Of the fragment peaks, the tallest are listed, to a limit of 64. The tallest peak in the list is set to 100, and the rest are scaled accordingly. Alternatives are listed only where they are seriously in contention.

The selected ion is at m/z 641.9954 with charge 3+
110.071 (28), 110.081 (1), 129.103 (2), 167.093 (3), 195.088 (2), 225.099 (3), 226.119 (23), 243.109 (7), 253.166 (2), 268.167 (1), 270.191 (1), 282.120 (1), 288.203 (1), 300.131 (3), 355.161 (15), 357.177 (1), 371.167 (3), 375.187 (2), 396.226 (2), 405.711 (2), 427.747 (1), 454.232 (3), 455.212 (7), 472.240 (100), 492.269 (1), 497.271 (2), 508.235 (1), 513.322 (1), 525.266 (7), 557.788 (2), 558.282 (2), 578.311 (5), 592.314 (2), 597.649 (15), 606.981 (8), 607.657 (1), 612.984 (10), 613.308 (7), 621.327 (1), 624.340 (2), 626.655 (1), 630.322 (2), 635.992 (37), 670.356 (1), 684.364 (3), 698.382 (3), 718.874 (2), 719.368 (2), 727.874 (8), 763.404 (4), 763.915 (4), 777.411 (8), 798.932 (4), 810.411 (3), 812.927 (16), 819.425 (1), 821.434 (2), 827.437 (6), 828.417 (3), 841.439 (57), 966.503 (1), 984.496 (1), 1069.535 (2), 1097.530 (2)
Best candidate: IRAELDREMPGVSVAGHS (prob. 0.99)
Modified residues: none; Molecular formula: C80H134N26O27S; Intensity explained: 45%; Backbone bonds with an ion: 10 of 17; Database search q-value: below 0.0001; Protein match: Sodium/hydrogen exchanger (Amuc_0711, B2UQ13); Species: Akkermansia muciniphila; Stretches of unproven order: I1-R2, A3-D6, P10-V12, H17-S18
Peak annotations: {"y2+": 243.109, "y3+": 300.131, "y4+": 371.167, "y9+": 810.411, "y9++": 405.711, "b2+": 270.191, "b6+": 698.382, "b7++": 427.747, "b8++": 492.269, "b9++": 557.788, "b12++": 684.364, "b13++": 727.874, "b14++": 777.411, "b15++": 812.927, "b16++": 841.439, "y2-H2O+": 225.099, "y3-H2O+": 282.120, "b2-NH3+": 253.166, "b8-NH3+": 966.503, "b9-NH3+": 1097.530, "b13-H2O++": 718.874, "b13-NH3++": 719.368, "precursor-H2O+++": 635.992, "int GH-CO": 167.093, "int GH": 195.088, "Imm-H": 110.071}

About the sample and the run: The analysed material came from Akkermansia muciniphila ATCC BAA-835. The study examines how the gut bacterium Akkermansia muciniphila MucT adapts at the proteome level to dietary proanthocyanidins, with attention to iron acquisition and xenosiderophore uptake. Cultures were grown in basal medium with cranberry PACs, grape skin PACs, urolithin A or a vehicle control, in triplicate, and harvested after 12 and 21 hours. The sample: strain: MucT (ATCC BAA-835); material: cells; medium: basal medium; treatment: vehicle control; time: 12 h. Protease: trypsin. Spectra were acquired by HCD fragmentation; the instrument was Orbitrap Exploris 480.